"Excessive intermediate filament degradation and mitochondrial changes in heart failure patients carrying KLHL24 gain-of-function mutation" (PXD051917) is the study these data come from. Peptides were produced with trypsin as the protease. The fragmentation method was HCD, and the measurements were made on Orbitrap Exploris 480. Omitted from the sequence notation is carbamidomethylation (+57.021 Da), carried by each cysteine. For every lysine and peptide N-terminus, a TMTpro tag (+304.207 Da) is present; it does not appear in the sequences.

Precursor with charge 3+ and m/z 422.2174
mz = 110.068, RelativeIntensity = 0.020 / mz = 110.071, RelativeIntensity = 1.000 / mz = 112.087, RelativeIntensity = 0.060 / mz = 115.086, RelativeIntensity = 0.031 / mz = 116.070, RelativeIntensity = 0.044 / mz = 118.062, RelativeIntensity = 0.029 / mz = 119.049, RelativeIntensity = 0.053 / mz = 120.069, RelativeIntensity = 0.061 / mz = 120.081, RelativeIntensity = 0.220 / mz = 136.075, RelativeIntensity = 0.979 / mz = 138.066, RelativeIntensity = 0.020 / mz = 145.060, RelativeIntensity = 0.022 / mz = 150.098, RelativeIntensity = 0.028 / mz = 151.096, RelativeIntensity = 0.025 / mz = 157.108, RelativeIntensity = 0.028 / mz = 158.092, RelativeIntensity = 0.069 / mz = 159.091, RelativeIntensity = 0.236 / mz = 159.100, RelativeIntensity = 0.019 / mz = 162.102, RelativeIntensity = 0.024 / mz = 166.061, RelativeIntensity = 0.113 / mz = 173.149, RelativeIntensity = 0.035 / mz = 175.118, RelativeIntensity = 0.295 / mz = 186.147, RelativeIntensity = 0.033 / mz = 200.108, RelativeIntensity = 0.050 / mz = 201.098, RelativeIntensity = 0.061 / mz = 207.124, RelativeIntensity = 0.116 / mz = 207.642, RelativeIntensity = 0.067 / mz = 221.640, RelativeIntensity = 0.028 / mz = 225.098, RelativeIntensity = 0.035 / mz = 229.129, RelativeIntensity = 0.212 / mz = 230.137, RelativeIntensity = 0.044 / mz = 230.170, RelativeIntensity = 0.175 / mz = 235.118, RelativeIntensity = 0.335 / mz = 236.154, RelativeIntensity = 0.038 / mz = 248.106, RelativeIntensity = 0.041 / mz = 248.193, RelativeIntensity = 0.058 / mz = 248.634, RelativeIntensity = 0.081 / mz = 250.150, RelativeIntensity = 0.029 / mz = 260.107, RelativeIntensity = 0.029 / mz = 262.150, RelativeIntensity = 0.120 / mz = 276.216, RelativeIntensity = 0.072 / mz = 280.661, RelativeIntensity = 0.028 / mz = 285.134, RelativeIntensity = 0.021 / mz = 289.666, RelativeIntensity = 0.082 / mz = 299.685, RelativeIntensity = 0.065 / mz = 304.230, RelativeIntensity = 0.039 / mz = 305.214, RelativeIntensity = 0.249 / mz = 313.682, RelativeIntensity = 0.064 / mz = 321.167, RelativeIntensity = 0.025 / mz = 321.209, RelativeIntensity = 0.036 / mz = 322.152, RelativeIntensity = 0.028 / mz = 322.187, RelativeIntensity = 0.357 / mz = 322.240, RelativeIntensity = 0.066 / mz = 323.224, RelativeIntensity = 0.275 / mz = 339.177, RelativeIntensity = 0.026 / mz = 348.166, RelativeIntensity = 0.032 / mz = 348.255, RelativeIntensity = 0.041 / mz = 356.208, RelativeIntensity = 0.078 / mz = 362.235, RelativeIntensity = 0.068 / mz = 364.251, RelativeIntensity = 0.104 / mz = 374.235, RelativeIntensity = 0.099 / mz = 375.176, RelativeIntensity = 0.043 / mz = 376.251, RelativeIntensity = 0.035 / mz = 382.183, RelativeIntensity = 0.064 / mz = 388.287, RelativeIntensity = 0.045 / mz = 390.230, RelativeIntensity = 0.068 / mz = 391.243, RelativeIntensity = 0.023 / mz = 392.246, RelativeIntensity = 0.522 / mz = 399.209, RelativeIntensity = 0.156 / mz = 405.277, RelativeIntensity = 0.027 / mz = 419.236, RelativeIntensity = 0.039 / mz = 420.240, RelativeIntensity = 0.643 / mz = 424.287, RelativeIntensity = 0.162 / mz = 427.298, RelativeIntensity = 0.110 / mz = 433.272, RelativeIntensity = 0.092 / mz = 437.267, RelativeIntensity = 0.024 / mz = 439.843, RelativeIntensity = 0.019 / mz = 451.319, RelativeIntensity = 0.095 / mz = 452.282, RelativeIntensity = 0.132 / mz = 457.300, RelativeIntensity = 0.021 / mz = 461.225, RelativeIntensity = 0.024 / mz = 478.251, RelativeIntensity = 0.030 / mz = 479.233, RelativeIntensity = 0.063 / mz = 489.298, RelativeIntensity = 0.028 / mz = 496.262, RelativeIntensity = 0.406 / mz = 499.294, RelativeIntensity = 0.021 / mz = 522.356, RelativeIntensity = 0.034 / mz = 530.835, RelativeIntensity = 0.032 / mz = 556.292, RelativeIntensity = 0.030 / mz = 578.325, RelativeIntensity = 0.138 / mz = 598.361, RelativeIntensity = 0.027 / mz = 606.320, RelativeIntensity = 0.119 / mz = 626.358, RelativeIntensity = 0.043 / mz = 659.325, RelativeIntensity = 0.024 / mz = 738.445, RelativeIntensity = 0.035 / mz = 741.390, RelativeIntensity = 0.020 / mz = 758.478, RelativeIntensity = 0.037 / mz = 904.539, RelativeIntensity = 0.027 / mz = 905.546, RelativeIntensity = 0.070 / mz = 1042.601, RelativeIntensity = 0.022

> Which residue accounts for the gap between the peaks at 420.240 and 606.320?
Gap: 186.080 | Match: tryptophan (W) | Residue mass: 186.079

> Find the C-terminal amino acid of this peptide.
R, that is, arginine.

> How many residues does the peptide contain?
A total of 7 residues.

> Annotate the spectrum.
m/z 175.118: y1+
m/z 262.150: y2+
m/z 399.209: y3+
m/z 200.108: y3++
m/z 496.262: y4+
m/z 248.634: y4++
m/z 659.325: y5+
m/z 420.240: b1+
m/z 606.320: b2+
m/z 157.108: y1-H2O+
m/z 158.092: y1-NH3+
m/z 382.183: y3-NH3+
m/z 478.251: y4-H2O+
m/z 479.233: y4-NH3+
m/z 392.246: a1+
m/z 578.325: a2+
m/z 741.390: a3+
m/z 207.124: internal PH-CO
m/z 225.098: internal HS
m/z 235.118: internal PH
m/z 322.152: internal PHS
m/z 110.071: imm(H)
m/z 112.087: imm(R-NH3)
m/z 136.075: imm(Y)
m/z 159.091: imm(W)
m/z 305.214: whole tag

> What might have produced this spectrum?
{"DWYPHSR": "99%"}

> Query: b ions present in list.
b1 and b2.

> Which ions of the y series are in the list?
y1, y2, y3, y4 and y5.